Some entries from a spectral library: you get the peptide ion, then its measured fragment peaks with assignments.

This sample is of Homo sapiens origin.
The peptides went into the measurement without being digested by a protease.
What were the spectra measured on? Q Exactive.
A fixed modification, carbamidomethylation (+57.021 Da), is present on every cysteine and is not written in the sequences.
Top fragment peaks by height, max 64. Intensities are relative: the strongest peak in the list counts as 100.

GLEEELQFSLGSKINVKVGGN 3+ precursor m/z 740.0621
102.055 -- 17 "Imm-E"
120.081 -- 9 "Imm-F"
129.102 -- 24
141.054 -- 7
143.118 -- 100 "a2"
146.063 -- 10
160.042 -- 9
167.055 -- 9
171.112 -- 57 "b2"
176.019 -- 7
178.053 -- 62
210.025 -- 32
214.118 -- 7 "internal NV"
232.140 -- 10
239.093 -- 11
240.131 -- 7
241.082 -- 12 "internal EE-H2O"
242.150 -- 10 "internal LQ"
244.092 -- 10
259.092 -- 25 "internal EE"
260.040 -- 9
299.062 -- 44
300.155 -- 16 "b3"
346.168 -- 7 "y4"
354.171 -- 8
359.028 -- 24
359.116 -- 7
370.126 -- 10 "internal EEE-H2O"
382.172 -- 13
388.133 -- 12 "internal EEE"
415.034 -- 11
473.163 -- 8
474.267 -- 21 "y5"
490.021 -- 13
497.199 -- 19
530.054 -- 17
566.213 -- 7
576.198 -- 7
611.239 -- 9
625.219 -- 7
645.231 -- 15
687.380 -- 13 "y7"
710.903 -- 8
722.260 -- 11
774.929 -- 7
775.419 -- 7
800.453 -- 10 "y8"
951.990 -- 8
1015.529 -- 9 "y19-H2O²⁺"
1072.612 -- 29 "y11"
1073.599 -- 11
1185.687 -- 15 "y12"
1272.725 -- 47 "y13"
1419.758 -- 7
1419.794 -- 67 "y14"
1530.825 -- 35 "y15-NH3"
1547.848 -- 41 "y15"
1660.928 -- 65 "y16"
1772.933 -- 13 "y17-NH3"
1789.967 -- 60 "y17"
1901.004 -- 18 "y18-H2O"
1919.018 -- 63 "y18"
2031.030 -- 21 "y19-NH3"
2048.062 -- 49 "y19"
Reliability: 99%

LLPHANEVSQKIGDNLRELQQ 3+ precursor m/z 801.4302
101.070 -- 2 "Imm-Q"
110.072 -- 2 "Imm-H"
129.102 -- 8
130.050 -- 2 "y1-NH3"
147.076 -- 4 "y1"
160.042 -- 1
166.061 -- 3
176.020 -- 1
178.053 -- 14
199.181 -- 8 "a2"
201.087 -- 1
207.124 -- 2 "internal PH-CO"
210.025 -- 5
227.175 -- 3 "b2"
235.119 -- 10 "internal PH"
240.134 -- 1
251.150 -- 2
257.124 -- 1 "y2-H2O"
258.108 -- 2 "y2-NH3"
260.040 -- 1
306.155 -- 1 "internal PHA"
380.191 -- 1
549.242 -- 2 "internal PHANE"
648.308 -- 3 "internal PHANEV"
673.362 -- 2 "y5"
691.348 -- 1
706.343 -- 2
737.896 -- 1
745.877 -- 1
793.403 -- 1
845.391 -- 1
863.402 -- 4
880.445 -- 1
897.478 -- 5
900.491 -- 6 "y7"
971.504 -- 1 "y17²⁺"
991.509 -- 1
1015.520 -- 2 "y8"
1072.539 -- 18 "y9"
1074.535 -- 1
1086.567 -- 2
1104.583 -- 5
1157.599 -- 1
1185.621 -- 11 "y10"
1187.607 -- 1
1276.628 -- 2
1313.708 -- 3 "y11"
1602.834 -- 7
1627.868 -- 2 "y14"
1756.927 -- 2 "y15"
1870.967 -- 9 "y16"
1901.990 -- 5
1924.973 -- 4 "y17-NH3"
1942.000 -- 17 "y17"
2014.017 -- 1
2030.031 -- 15
2062.042 -- 2 "y18-NH3"
2079.062 -- 20 "y18"
2089.026 -- 7
2158.081 -- 16 "y19-H2O"
2161.071 -- 1
2176.108 -- 100 "y19"
Reliability: 99%

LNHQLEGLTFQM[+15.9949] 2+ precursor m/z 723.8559
101.070 -- 19 "Imm-Q"
102.056 -- 13 "Imm-E"
110.072 -- 19 "Imm-H"
120.081 -- 26 "Imm-F"
129.103 -- 26
132.102 -- 6
136.076 -- 8
143.118 -- 7
157.134 -- 21
160.043 -- 13
166.053 -- 43 "y1"
176.020 -- 13
178.053 -- 100
185.129 -- 12
189.123 -- 8
194.031 -- 7
201.124 -- 6
207.113 -- 6
210.025 -- 45
212.041 -- 23
213.087 -- 10
233.128 -- 33
236.041 -- 9
242.151 -- 6
251.151 -- 8
255.013 -- 7
259.074 -- 7
260.041 -- 20
261.125 -- 16
276.102 -- 19 "y2-H2O"
276.134 -- 11
277.086 -- 34 "y2-NH3"
294.112 -- 22 "y2"
301.118 -- 7
365.191 -- 8 "b3"
406.140 -- 6
493.253 -- 10 "b4"
496.073 -- 8
512.153 -- 11
512.505 -- 7
518.586 -- 6
518.921 -- 6
599.295 -- 6
606.333 -- 11 "b5"
656.651 -- 6
662.331 -- 15
666.067 -- 8
696.373 -- 7
733.372 -- 6
735.377 -- 13 "b6"
777.869 -- 8
792.398 -- 13 "b7"
818.418 -- 7
905.489 -- 24 "b8"
926.949 -- 7
988.516 -- 9 "b9-H2O"
989.503 -- 9 "b9-NH3"
993.506 -- 6
1006.530 -- 9 "b9"
1153.603 -- 7 "b10"
1217.650 -- 6
1382.740 -- 22
1723.849 -- 25
1983.972 -- 21
Reliability: 99%

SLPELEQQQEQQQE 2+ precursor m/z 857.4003
101.071 -- 16 "Imm-Q"
148.060 -- 10 "y1"
160.042 -- 7
173.129 -- 19 "a2"
176.020 -- 14
178.053 -- 100
199.108 -- 10
201.123 -- 8 "b2"
210.026 -- 27
212.041 -- 11
227.103 -- 46
239.114 -- 14
240.098 -- 36
241.081 -- 10
257.124 -- 19
258.108 -- 52 "y2-H2O"
259.092 -- 35 "y2-NH3"
260.041 -- 34
274.091 -- 7
276.119 -- 25 "y2"
340.188 -- 27 "internal LPE"
351.129 -- 10
352.115 -- 11
368.156 -- 24
369.139 -- 17
385.184 -- 6 "internal QQQ"
386.167 -- 34 "y3-H2O"
387.150 -- 17 "y3-NH3"
404.179 -- 11 "y3"
409.208 -- 9 "b4-H2O"
427.218 -- 9 "b4"
462.164 -- 6
469.230 -- 37 "internal PELE"
480.172 -- 10
496.214 -- 10
497.199 -- 17
498.187 -- 6
514.228 -- 26 "y4-H2O"
515.215 -- 8 "y4-NH3"
522.293 -- 7 "b5-H2O"
532.235 -- 6 "y4"
540.302 -- 14 "b5"
597.289 -- 20 "internal PELEQ"
624.274 -- 7
625.259 -- 15
642.285 -- 6
651.331 -- 12 "b6-H2O"
669.349 -- 13 "b6"
708.318 -- 7
725.350 -- 17 "internal PELEQQ"
753.317 -- 9
771.324 -- 7 "y6-H2O"
853.405 -- 15
882.370 -- 7
899.392 -- 5 "y7-H2O"
925.463 -- 7 "b8"
982.450 -- 15
1027.454 -- 6 "y8-H2O"
1035.516 -- 6 "b9-H2O"
1053.511 -- 7 "b9"
1110.503 -- 12
1182.559 -- 7 "b10"
1238.563 -- 6
1366.623 -- 10
Reliability: 99%

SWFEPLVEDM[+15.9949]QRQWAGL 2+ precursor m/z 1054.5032
101.070 -- 3 "Imm-Q"
110.071 -- 4
120.081 -- 16 "Imm-F"
126.055 -- 5
129.102 -- 10
138.055 -- 9
144.065 -- 4
159.091 -- 9 "Imm-W"
168.065 -- 4
183.148 -- 9 "internal PL-CO"
186.076 -- 6
201.123 -- 4
204.086 -- 10
210.025 -- 4
211.144 -- 16 "internal PL"
217.082 -- 7
246.123 -- 23 "a2"
249.122 -- 3 "internal FE-CO"
259.122 -- 9
274.118 -- 88 "b2"
277.118 -- 22 "internal FE"
304.128 -- 7
310.212 -- 7 "internal PLV"
340.188 -- 4 "internal EPL"
373.164 -- 9
421.186 -- 30 "b3"
439.252 -- 4 "internal EPLV"
445.227 -- 3
522.233 -- 4 "a4"
550.229 -- 16 "b4"
554.282 -- 5 "internal PLVED"
730.403 -- 7 "y6"
760.364 -- 7 "b6"
858.447 -- 4 "y7"
859.435 -- 5 "b7"
900.459 -- 4
911.426 -- 3
941.489 -- 4 "y8-CH4SO"
971.483 -- 4
1005.489 -- 10 "y8"
1008.498 -- 4
1056.518 -- 6 "y9-CH4SO"
1064.528 -- 3
1098.558 -- 4
1113.535 -- 5
1120.520 -- 16 "y9"
1185.566 -- 13 "y10-CH4SO"
1249.560 -- 44 "y10"
1271.614 -- 7
1284.615 -- 5
1294.619 -- 3
1300.596 -- 4
1313.327 -- 3
1348.627 -- 19 "y11"
1370.656 -- 16
1379.664 -- 4
1397.693 -- 4
1461.704 -- 4 "y12"
1494.769 -- 51 "y13-CH4SO"
1558.770 -- 100 "y13"
1606.802 -- 3
1687.798 -- 5 "y14"
1833.833 -- 4
1919.869 -- 8 "b15"
Reliability: 99%